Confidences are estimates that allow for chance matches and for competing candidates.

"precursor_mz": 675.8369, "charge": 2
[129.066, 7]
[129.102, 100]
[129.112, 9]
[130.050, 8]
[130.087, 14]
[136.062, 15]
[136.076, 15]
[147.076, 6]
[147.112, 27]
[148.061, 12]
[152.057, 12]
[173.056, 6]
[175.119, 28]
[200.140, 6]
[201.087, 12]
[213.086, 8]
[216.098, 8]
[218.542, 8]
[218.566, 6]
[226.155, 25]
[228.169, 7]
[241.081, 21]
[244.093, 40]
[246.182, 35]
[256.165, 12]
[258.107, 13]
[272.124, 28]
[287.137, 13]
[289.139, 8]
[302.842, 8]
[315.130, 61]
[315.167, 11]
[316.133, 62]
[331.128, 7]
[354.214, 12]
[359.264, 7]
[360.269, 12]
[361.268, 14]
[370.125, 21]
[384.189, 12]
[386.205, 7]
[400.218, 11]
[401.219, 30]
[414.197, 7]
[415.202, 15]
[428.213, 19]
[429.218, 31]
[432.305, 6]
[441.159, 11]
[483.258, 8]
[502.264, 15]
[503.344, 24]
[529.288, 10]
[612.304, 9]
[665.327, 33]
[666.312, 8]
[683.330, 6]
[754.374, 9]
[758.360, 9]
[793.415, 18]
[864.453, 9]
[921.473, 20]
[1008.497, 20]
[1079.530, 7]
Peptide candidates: {"VGDASGAKYTPER": 0.99}
Modifications: none | Measured neutral mass: 1349.659 Da
Ions assigned: y1 = 175.119 | y3 = 401.219 | y4 = 502.264 | y5 = 665.327 | y6 = 793.415 | y7 = 864.453 | y8 = 921.473 | y9 = 1008.497 | y10 = 1079.530 | b3 = 272.124 | y2-NH3 = 287.137 | y3-NH3 = 384.189 | a2 = 129.102 | internal ASG = 216.098 | internal GDA = 244.093 | imm(R) = 129.112 | imm(Y) = 136.076

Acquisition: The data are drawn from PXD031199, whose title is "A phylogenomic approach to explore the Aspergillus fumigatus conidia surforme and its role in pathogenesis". Conditions of this sample: material: conidial surface peptides (trypsin shaving); medium: potato dextrose agar. The protein sample was treated with trypsin for digestion. For these measurements the instrument was Q Exactive HF.